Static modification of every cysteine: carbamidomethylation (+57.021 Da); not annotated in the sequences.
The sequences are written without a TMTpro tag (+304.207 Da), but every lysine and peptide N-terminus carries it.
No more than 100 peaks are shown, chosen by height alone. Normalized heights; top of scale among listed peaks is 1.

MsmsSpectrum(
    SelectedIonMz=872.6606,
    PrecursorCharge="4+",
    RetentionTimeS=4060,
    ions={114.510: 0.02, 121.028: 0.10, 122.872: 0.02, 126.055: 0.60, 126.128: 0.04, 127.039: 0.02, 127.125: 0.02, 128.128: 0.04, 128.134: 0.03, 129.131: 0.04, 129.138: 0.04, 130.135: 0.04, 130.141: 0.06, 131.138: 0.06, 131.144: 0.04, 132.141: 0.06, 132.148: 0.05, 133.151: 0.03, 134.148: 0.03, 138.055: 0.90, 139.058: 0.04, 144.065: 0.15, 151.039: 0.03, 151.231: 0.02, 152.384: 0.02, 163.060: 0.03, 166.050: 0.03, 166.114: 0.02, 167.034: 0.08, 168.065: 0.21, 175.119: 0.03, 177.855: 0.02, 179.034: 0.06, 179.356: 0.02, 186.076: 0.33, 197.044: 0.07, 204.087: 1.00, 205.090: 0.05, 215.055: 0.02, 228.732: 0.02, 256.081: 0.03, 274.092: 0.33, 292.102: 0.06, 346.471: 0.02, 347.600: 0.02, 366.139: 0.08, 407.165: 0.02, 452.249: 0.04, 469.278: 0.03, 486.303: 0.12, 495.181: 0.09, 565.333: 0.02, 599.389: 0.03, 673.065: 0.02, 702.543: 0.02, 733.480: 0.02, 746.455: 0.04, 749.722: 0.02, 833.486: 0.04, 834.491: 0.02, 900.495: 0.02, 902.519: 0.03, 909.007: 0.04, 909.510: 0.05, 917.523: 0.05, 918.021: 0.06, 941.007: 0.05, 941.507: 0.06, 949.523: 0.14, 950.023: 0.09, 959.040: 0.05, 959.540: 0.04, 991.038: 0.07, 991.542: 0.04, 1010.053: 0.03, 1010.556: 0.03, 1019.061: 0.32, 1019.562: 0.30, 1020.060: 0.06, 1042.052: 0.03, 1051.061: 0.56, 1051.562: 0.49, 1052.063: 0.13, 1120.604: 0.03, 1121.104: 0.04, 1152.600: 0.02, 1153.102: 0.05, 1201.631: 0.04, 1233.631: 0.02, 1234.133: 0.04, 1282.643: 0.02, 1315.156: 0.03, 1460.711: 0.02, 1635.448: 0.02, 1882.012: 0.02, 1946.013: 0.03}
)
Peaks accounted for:
mz,ion
175.119,y1 +R
486.303,y4 +PTL
599.389,y5 +L
746.455,y6 +F
833.486,y7 +S
452.249,b1 +M[Oxidation]
565.333,b2 +I
469.278,y4-NH3
138.055,ox HexNAc fragment
144.065,ox HexNAc fragment
168.065,ox HexNAc-2H2O
186.076,ox HexNAc-H2O
204.087,ox HexNAc
274.092,ox NeuAc-H2O
292.102,ox NeuAc
366.139,ox HexHexNAc
949.523,Y0 2+
1051.061,Y1 2+
1233.631,Y3 2+
126.128,reporter
127.125,reporter
128.128,reporter
128.134,reporter
129.131,reporter
129.138,reporter
130.135,reporter
130.141,reporter
131.138,reporter
131.144,reporter
132.141,reporter
132.148,reporter
133.151,reporter
134.148,reporter
139.058,ox HexNAc fragment 13C
205.090,ox HexNAc 13C
834.491,y7 13C
950.023,Y0 2+ 13C
1051.562,Y1 2+ 13C
1052.063,Y1 2+ 13C2
1234.133,Y3 2+ 13C
Shortlist: {"M[Oxidation]IENGSLSFLPTLR with an N-glycan of about 1590 Da, composition not settled": "fairly high"}
Observed mass: 3486.613 Da

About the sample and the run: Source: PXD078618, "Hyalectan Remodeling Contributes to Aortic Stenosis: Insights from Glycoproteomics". The sample derives from Homo sapiens. Recorded for this sample: material: aortic valve leaflet; extract: guanidine HCl extract, glycopeptide enriched (HILIC-Z); multiplexed groups: control valve, noncalcified and calcified regions of diseased valve, pooled reference. The proteins underwent trypsin digestion. Instrument = Orbitrap Ascend; fragmentation = HCD.